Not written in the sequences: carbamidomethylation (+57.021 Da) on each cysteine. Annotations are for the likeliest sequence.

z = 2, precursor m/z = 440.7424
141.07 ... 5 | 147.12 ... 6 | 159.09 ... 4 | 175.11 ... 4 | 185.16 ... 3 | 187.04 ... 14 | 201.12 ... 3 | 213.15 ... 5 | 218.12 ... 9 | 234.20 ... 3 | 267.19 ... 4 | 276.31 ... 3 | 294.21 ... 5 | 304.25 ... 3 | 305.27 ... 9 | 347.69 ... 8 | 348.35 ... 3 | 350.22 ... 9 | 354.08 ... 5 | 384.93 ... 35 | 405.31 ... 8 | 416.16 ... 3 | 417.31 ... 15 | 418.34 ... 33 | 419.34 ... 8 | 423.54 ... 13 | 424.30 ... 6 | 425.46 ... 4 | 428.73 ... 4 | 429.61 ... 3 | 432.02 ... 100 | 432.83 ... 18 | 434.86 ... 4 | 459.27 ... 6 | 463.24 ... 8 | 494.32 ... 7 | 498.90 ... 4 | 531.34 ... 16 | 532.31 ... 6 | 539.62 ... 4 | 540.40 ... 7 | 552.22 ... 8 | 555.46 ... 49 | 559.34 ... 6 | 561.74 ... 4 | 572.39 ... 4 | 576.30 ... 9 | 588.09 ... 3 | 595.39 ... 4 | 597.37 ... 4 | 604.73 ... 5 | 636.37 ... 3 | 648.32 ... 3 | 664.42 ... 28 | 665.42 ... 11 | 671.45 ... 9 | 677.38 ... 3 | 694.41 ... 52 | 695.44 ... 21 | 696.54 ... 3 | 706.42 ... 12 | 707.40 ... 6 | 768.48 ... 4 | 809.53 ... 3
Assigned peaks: {"147.12": "y1", "305.27": "y3", "418.34": "y4", "531.34": "y5", "694.41": "y6", "809.53": "y7", "405.31": "y7++", "187.04": "b2", "350.22": "b3", "463.24": "b4", "576.30": "b5", "159.09": "a2", "706.42": "a7", "432.02": "prec-H2O++", "419.34": "y4 M+1", "532.31": "y5 M+1", "695.44": "y6 M+1"}
Sequence: ADYILTGK
Estimated probability: 99%
Alternatives: none in contention
Modifications: none
Error: +0.1 ppm
Share of listed intensity explained: 48%
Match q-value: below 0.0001
Measured neutral mass: 879.470 Da
Order taken from the database: T6-G7

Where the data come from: Taxon: Magallana gigas. The sample: material: gill mitochondria; extract: phosphoprotein-enriched mitochondrial proteins. enzyme=trypsin. Fragments were measured at unit resolution, so match them within 0.5 m/z.